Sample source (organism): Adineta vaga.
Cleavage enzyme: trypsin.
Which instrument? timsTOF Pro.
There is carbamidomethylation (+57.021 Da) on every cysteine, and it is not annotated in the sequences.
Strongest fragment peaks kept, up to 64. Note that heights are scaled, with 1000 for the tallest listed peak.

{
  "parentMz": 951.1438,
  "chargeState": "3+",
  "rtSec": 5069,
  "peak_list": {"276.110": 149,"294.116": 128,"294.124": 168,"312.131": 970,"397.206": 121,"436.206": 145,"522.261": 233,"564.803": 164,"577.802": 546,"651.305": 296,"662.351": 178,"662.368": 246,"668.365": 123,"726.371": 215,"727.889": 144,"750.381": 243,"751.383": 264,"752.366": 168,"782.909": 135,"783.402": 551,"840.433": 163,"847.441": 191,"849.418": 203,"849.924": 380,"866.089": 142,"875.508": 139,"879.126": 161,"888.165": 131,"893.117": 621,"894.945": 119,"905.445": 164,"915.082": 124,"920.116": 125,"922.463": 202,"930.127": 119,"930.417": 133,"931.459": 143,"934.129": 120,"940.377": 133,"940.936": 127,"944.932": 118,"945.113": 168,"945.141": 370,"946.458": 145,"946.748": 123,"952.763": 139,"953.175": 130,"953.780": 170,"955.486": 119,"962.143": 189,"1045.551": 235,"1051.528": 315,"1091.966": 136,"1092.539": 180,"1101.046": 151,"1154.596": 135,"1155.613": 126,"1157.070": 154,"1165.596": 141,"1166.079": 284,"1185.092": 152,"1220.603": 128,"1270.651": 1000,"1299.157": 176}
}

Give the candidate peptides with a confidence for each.
SSHPIEVPIGHPAEIDEIFDAISYSK (firm)

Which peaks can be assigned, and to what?
y3+ (397.206), y6+ (668.365), y7+ (783.402), y15++ (849.418), y17++ (946.458), y19++ (1051.528), y20++ (1101.046), y21++ (1165.596), y23++ (1270.651), b3+ (312.131), b5+ (522.261), b6+ (651.305), b7+ (750.381), b8+ (847.441), b11+ (1154.596), b11++ (577.802), b14++ (726.371), b15++ (782.909), b16++ (840.433), b20++ (1092.539), y21-NH3++ (1157.070), b3-H2O+ (294.116), prec-H2O+++ (945.141), y15++ 13C (849.924)

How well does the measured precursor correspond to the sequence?
Error in ppm: +0.7 (calculated m/z 951.1431).

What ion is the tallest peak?
m/z 1270.651 = y23++; the last 23 residues (PIEVPIGHPAEIDEIFDAISYSK), charge 2+.

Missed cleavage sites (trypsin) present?
No missed sites.